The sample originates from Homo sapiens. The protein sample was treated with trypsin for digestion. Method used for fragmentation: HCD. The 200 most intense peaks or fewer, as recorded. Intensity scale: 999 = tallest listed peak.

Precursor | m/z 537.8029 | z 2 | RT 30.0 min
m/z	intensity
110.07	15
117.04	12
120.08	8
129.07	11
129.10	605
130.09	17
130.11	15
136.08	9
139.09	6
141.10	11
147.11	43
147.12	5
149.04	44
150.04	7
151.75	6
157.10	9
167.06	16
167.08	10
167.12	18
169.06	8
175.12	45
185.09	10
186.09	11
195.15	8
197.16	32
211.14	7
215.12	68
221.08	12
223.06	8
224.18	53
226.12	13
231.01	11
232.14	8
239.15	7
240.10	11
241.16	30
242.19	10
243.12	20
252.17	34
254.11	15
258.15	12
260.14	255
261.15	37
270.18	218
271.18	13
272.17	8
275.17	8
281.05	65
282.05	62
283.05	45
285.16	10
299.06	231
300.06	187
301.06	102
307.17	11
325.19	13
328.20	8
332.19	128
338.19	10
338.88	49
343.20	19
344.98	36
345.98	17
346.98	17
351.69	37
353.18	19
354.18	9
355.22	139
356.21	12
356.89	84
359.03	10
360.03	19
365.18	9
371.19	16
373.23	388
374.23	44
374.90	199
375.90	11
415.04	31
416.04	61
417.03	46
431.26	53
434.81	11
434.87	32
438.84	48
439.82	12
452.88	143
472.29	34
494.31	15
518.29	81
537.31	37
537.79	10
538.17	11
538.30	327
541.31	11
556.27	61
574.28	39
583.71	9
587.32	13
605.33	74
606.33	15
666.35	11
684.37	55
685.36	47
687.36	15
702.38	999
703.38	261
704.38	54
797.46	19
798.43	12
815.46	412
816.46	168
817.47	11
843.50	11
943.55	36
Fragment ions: [(147.11, "y_1+ +K"), (275.17, "y_2+ +Q"), (332.19, "y_3+ +G"), (431.26, "y_4+ +V"), (518.29, "y_5+ +S"), (605.33, "y_6+ +S"), (702.38, "y_7+ +P"), (351.69, "y_7++"), (815.46, "y_8+ +L"), (943.55, "y_9+ +K"), (472.29, "y_9++"), (260.14, "b_2+ +MK"), (373.23, "b_3+ +L"), (129.10, "y_1-H2O+"), (130.09, "y_1-NH3+"), (258.15, "y_2-NH3+"), (587.32, "y_6-H2O+"), (684.37, "y_7-H2O+"), (797.46, "y_8-H2O+"), (798.43, "y_8-NH3+"), (243.12, "b_2-NH3+"), (355.22, "b_3-H2O+"), (157.10, "internal-VG"), (167.08, "internal-PS-H2O"), (185.09, "internal-PS"), (186.09, "internal-GQ"), (211.14, "internal-LP"), (242.19, "internal-KL"), (285.16, "internal-VGQ"), (371.19, "internal-PSSV"), (556.27, "internal-PSSVGQ"), (130.11, "y_1-H2O+ isotope"), (261.15, "b_2+ isotope"), (374.23, "b_3+ isotope"), (606.33, "y_6+ isotope"), (703.38, "y_7+ isotope"), (704.38, "y_7+ 2nd isotope"), (816.46, "y_8+ isotope"), (817.47, "y_8+ 2nd isotope")]
Call: MKLPSSVGQK
Reliability: 0.99
Modified residues: none
Elemental formula: C46H83N13O14S
Precursor mass error: +0.9 ppm
Matched intensity: 59%
Source protein: DNA methyltransferase 1-associated protein 1 (DMAP1, Q9NPF5)
Protein positions: 327-336
Neutral mass: 1073.591 Da
Order not fixed by the main ion series: none